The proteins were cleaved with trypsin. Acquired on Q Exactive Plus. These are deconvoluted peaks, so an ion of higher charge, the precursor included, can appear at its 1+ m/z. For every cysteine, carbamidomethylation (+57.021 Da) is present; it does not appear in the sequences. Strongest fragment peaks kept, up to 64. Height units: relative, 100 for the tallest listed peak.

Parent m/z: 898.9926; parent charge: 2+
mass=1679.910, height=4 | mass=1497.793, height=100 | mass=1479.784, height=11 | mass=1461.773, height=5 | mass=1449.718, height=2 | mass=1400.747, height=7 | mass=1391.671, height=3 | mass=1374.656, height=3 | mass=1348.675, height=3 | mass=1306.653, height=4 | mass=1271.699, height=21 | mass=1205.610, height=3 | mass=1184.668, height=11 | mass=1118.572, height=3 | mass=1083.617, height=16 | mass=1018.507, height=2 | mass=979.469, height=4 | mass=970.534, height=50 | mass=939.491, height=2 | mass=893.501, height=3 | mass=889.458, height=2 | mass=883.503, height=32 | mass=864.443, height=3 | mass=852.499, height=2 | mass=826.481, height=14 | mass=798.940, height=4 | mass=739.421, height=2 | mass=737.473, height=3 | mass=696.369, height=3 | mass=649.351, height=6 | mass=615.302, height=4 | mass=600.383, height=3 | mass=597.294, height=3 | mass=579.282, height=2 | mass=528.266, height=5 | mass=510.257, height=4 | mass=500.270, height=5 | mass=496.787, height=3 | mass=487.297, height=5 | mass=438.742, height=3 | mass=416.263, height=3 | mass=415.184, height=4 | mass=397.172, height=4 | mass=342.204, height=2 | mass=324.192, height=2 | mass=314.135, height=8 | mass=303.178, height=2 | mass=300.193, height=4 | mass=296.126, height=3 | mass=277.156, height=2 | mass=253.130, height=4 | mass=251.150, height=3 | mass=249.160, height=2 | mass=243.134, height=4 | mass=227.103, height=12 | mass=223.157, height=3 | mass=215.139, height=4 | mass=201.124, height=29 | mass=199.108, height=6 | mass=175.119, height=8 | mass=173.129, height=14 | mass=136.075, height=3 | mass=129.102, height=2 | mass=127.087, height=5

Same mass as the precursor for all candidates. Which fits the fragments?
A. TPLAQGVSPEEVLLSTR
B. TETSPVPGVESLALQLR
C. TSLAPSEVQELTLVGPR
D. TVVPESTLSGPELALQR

D

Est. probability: 99%
Annotated peaks:
y1 +R: 175.119
y2 +Q: 303.178
y3 +L: 416.263
y4 +A: 487.297
y5 +L: 600.383
y7 +PE: 826.481
y8 +G: 883.503
y9 +S: 970.534
y10 +L: 1083.617
y11 +T: 1184.668
y12 +S: 1271.699
y13 +E: 1400.747
y14 +P: 1497.793
y15++ +V: 798.940
b2 +TV: 201.124
b3 +V: 300.193
y14-H2O: 1479.784
a2: 173.129
int PE-CO: 199.108
int TL: 215.139
int PE: 227.103
int EL: 243.134
int PES-H2O: 296.126
int PES: 314.135
int PEST: 415.184
int PESTL: 528.266
int PESTLS: 615.302